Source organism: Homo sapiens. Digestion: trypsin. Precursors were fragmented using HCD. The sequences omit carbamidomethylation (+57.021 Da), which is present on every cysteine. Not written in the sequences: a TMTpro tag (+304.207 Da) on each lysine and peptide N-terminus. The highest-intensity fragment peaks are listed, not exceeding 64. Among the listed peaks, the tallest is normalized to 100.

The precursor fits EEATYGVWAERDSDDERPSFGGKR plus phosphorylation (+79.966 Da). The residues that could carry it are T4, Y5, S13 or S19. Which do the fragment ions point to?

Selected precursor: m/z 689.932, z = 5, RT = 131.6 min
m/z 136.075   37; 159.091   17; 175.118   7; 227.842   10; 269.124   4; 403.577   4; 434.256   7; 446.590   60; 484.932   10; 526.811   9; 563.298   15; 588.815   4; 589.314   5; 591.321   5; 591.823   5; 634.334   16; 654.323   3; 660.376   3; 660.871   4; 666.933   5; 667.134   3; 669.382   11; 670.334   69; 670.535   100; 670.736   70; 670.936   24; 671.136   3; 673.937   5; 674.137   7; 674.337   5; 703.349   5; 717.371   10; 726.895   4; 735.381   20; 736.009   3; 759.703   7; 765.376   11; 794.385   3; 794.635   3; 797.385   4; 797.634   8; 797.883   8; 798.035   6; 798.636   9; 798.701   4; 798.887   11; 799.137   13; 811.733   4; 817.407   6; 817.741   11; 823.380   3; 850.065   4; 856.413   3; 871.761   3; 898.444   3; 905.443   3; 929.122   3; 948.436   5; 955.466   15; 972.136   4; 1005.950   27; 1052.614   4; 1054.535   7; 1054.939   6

Take y9+++ at 446.590, y10+++ at 484.932 and y9++ at 669.382: this evidence fits S13 and not S19. Placement on S13 fits y17+++ at 798.035, y19+++ at 850.065 and b6 at 955.466; placement on Y5 does not. Fits S13, not T4: b4 at 735.381, y17+++ at 798.035 and b6 at 955.466. Answer: S13 (EEATYGVWAERDS[+79.9663]DDERPSFGGKR).

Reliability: high, 99%
Fragment ions: parent-H3PO4^5 M+1 670.535, parent-H3PO4^5 M+2 670.736, parent-H3PO4^5 670.334, y9+++ 446.590, Y immonium 136.075, b15-H3PO4++ 1005.950, parent-H3PO4^5 M+3 670.936, b4 735.381, W immonium 159.091, b3 634.334, b6 955.466, b2 563.298, y9++ 669.382, y10+++ 484.932, b4-H2O 717.371, y7++ 526.811, b1 434.256, b7 1054.535, y1 175.118, y17+++ 798.035, b15++ 1054.939, b14-H3PO4++ 948.436, y10++ 726.895, y9-NH3++ 660.871, y19+++ 850.065, y7 1052.614, y8+++ 403.577, b12++ 856.413, y16+++ 736.009, b5 898.444, y9-H2O++ 660.376